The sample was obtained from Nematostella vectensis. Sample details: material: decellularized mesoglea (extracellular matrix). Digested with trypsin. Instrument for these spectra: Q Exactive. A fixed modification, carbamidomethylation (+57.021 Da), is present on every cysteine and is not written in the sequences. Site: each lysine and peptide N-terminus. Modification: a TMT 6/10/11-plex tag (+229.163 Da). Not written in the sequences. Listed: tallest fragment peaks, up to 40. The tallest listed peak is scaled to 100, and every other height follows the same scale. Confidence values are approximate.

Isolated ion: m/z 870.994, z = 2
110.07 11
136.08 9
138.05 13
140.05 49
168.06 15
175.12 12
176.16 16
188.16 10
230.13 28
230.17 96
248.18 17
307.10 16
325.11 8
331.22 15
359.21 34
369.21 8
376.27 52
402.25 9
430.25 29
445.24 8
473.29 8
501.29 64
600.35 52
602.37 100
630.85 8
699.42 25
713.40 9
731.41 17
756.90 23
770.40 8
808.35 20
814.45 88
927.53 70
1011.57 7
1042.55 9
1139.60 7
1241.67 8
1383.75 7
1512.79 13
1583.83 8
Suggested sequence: EAAVVDPVEPEK [confident, 99%]
PTMs: only the fixed ones
Intensity explained: 67%
Cleavages seen: 9 of 11
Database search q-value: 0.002
Measured neutral mass: 1739.973 Da
Order not shown by the fragments: P7-V8, P10-E11
Ion assignments:
- y1, 376.27
- y3, 602.37
- y4, 731.41
- y6, 927.53
- y7, 1042.55
- b1, 359.21
- b2, 430.25
- b3, 501.29
- b4, 600.35
- b5, 699.42
- b6, 814.45
- y4-H2O, 713.40
- a1, 331.22
- a2, 402.25
- a3, 473.29
- tag ion, 230.17